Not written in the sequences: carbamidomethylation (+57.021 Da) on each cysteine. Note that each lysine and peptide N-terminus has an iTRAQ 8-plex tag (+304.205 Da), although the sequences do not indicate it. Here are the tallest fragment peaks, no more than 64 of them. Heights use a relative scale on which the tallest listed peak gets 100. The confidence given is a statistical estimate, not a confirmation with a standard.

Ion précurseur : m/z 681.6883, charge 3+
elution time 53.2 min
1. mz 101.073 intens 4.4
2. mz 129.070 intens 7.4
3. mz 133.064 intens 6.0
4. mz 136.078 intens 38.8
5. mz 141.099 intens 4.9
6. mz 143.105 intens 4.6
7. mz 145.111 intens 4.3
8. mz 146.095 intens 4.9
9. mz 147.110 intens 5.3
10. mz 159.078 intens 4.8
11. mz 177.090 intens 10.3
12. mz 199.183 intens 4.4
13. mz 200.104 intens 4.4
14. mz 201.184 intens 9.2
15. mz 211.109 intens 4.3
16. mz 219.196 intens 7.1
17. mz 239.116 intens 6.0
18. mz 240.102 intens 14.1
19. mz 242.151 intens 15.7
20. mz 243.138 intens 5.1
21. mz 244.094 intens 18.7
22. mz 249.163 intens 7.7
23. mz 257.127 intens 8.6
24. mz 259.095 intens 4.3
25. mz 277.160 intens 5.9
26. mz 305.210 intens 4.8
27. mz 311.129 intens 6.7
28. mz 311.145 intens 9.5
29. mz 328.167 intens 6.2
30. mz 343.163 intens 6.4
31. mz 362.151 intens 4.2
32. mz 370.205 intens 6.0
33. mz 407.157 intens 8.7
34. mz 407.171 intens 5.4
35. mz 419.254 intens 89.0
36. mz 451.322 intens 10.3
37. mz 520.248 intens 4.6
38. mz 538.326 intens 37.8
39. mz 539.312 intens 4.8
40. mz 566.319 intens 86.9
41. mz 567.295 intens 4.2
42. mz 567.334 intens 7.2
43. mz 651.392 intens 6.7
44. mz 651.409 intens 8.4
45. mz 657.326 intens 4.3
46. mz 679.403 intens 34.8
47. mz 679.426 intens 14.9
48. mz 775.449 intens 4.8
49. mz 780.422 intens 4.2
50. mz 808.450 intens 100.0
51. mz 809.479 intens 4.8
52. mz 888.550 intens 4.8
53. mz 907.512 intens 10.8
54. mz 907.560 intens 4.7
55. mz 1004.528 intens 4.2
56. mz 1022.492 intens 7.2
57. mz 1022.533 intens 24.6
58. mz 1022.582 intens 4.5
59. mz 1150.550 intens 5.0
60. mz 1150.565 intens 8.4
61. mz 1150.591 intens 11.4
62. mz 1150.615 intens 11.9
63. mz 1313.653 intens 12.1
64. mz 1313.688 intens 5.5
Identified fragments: 177.090 (y2 +AS); 419.254 (b1 +N); 566.319 (b2 +F); 679.403 (b3 +L); 808.450 (b4 +E); 907.512 (b5 +V); 1022.533 (b6 +D); 1150.615 (b7 +Q); 1313.653 (b8 +Y); 159.078 (y2-H2O); 1004.528 (b6-H2O); 538.326 (a2); 651.409 (a3); 370.205 (internal IQQ); 136.078 (imm. Y); 305.210 (whole tag)
Candidate sequences:
* NFLEVDQYIIQQAAS	toss-up
* NFLEVDQYLIQQAAS	toss-up
Precursor neutral mass: 2042.043 Da

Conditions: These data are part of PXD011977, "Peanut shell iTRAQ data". Sample species: Arachis hypogaea. Experimental condition: run type: fraction series; material: shell; extract: high-pH reversed-phase peptide fraction; itraq channels: mixed treatment conditions. Digestion enzyme: trypsin. Tandem mass spectra were obtained on TripleTOF 5600.